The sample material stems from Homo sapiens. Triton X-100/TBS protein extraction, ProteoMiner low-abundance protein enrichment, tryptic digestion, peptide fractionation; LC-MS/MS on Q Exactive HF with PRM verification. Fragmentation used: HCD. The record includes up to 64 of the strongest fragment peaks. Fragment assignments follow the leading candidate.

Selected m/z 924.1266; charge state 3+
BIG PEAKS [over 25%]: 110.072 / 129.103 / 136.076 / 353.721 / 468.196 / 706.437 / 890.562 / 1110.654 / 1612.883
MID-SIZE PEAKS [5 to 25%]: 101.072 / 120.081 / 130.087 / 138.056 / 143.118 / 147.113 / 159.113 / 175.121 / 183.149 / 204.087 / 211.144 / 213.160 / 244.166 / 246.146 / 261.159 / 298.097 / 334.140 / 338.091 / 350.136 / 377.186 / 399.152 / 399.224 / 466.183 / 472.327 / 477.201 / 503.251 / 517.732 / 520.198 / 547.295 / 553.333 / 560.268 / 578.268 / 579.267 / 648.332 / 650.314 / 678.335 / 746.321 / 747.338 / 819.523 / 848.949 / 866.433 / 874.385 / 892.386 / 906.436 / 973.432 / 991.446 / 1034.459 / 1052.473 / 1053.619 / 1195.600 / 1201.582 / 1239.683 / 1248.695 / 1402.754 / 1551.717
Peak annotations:
imm. H 110.07
imm. Y 136.08
y1+ 175.12
int. YEG 350.14
y6++ 353.72
y4+ 472.33
int. PIYE 503.25
y6+ 706.44
y7+ 819.52
y8+ 890.56
y9+ 1053.62
y10+ 1110.65
y11+ 1239.68
y12+ 1402.75
y14+ 1612.88
Rank 1: [+42.0106]-M[+15.9949]DSGDGVTHTVPIYEGYALPHAILR
Confidence in the match: high, 90%
Modifications: acetylation on the N-terminus and oxidation on M1 | Theoretical neutral mass: 2769.3432 Da | Error: +5.3 ppm | Bond coverage: 10 of 24 | Observed mass: 2769.358 Da | Stretches of unproven order: M1-V11, P12-I13, P20-H21, A22-L24